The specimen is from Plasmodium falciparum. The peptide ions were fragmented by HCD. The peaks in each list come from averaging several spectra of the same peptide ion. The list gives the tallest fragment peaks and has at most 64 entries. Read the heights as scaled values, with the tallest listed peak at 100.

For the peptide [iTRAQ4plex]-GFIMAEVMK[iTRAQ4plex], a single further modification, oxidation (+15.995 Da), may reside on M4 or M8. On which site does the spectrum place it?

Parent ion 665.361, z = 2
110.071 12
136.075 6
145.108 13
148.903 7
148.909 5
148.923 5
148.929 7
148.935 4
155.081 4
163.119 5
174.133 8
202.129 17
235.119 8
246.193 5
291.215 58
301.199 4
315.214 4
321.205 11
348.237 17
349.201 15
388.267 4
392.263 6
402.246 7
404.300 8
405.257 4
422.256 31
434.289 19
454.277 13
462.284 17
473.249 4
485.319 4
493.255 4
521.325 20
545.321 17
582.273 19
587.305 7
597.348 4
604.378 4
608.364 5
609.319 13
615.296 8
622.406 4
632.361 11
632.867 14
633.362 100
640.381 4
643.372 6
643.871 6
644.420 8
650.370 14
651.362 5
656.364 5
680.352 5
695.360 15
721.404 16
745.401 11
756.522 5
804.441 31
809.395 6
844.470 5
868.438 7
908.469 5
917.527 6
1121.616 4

M4 fits y2 at 422.256, y3 at 521.325 and y5 at 721.404; the alternative, M8, fails to. [iTRAQ4plex]-GFIM[Oxidation]AEVMK[iTRAQ4plex], modified at M4.

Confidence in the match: 99%
Annotated peaks: 633.362 (p-CH4SO(2+)) | 291.215 (y1) | 422.256 (y2) | 804.441 (y6-CH4SO) | 521.325 (y3) | 434.289 (a3) | 462.284 (b3) | 545.321 (b4-CH4SO) | 202.129 (b1) | 721.404 (y5) | 349.201 (b2) | 650.370 (y4) | 145.108 (intact tag) | 609.319 (b4) | 321.205 (a2) | 632.361 (y4-H2O) | 745.401 (b6-CH4SO) | 174.133 (a1) | 868.438 (y6) | 809.395 (b6) | 917.527 (y7-CH4SO) | 651.362 (y4 13C) | 656.364 (p-H2O(2+)) | 908.469 (b7) | 680.352 (b5) | 844.470 (b7-CH4SO)